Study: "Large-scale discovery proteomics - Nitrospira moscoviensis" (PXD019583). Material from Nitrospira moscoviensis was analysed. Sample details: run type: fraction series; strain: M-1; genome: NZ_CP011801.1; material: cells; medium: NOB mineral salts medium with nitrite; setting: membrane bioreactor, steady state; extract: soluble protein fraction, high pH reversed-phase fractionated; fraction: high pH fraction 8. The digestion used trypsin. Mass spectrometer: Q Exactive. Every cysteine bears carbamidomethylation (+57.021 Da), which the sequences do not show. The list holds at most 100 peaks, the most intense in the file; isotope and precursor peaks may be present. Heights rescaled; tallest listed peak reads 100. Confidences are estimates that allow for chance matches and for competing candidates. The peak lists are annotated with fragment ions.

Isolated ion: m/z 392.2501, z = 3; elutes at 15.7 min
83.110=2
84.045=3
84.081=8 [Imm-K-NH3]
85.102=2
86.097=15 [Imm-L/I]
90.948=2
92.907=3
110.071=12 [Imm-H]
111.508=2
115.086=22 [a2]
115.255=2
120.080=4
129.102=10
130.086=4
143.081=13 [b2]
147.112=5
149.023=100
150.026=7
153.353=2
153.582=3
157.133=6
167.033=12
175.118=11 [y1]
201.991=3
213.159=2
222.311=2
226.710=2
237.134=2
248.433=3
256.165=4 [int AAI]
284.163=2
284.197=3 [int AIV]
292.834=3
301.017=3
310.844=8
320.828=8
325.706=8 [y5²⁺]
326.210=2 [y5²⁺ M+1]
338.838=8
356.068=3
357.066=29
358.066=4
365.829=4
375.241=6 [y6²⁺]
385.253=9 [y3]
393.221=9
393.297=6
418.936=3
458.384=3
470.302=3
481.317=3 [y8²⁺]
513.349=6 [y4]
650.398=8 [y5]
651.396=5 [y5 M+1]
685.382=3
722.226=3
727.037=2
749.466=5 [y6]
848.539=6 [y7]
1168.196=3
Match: AAAIVVHKPLR
Confidence in the match: 99%
Matched intensity: 34%
Bonds covered: 8 of 10
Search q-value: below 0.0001
Protein match: Trehalose synthase (treT, A0A0K2GH21)
Organism: Nitrospira moscoviensis
Observed mass: 1173.728 Da
Order not shown by the fragments: P9-L10